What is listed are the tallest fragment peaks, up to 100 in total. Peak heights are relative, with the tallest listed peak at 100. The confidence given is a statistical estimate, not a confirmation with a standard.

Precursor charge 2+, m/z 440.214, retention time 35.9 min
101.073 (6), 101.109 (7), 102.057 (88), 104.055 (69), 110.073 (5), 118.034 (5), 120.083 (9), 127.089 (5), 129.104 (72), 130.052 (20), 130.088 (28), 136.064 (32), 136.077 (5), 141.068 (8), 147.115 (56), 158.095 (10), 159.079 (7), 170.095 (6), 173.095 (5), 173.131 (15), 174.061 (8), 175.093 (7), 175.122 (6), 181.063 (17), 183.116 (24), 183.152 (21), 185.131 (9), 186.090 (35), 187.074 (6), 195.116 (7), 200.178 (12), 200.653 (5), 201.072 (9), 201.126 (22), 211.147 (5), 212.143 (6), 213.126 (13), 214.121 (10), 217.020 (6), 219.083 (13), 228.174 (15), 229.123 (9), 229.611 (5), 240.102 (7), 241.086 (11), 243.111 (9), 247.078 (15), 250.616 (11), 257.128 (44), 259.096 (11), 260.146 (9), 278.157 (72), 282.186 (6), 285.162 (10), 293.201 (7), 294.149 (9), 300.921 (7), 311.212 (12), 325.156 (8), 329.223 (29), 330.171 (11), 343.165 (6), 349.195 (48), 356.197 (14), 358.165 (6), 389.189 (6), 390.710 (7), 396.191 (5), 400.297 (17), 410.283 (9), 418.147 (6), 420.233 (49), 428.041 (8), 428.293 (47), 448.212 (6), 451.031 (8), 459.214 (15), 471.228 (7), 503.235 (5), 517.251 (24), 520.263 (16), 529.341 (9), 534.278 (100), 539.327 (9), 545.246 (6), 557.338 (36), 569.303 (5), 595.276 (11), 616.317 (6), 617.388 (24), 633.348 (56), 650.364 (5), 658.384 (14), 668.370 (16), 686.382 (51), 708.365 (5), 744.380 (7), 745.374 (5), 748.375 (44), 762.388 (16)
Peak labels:
imm. Q 101.07
imm. K 101.11
imm. M 104.06
y1-18 129.10
y1-17 130.09
y1 147.12
a2 219.08
b2 247.08
y2-18 260.15
y2 278.16
int(DLN) 343.17
int(LNQ) 356.20
y3-17 389.19
int(DLNQ) 471.23
y4-17 503.24
y4 520.26
y5-17 616.32
y5 633.35
y6 748.38
Interpretation: MDLNQMK
Reliability: secure, 99%
Molecular formula: C35H62N10O12S2
Theoretical neutral mass: 878.3990 Da
Matched intensity: 29%
Bond coverage: 5 of 6
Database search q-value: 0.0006
Taxon: Brochothrix thermosphacta
Measured neutral mass: 878.413 Da
Residues whose order the peaks leave open: N4-Q5
Likely also present: KVTVEEVNAAMK (3+, m/z 440.25): b2 228.17, b3 329.22, y3 349.20, y4 420.23, b4 428.29, y5 534.28, b5 557.34, b6 686.38, y7 762.39

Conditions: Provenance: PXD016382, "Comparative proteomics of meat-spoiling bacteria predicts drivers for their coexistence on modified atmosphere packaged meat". Experimental condition: material: bacterial cells; medium: meat simulation medium; time: exponential growth phase. Proteins were subjected to digestion with trypsin. Fragmentation by HCD; spectra measured on Q Exactive HF-X.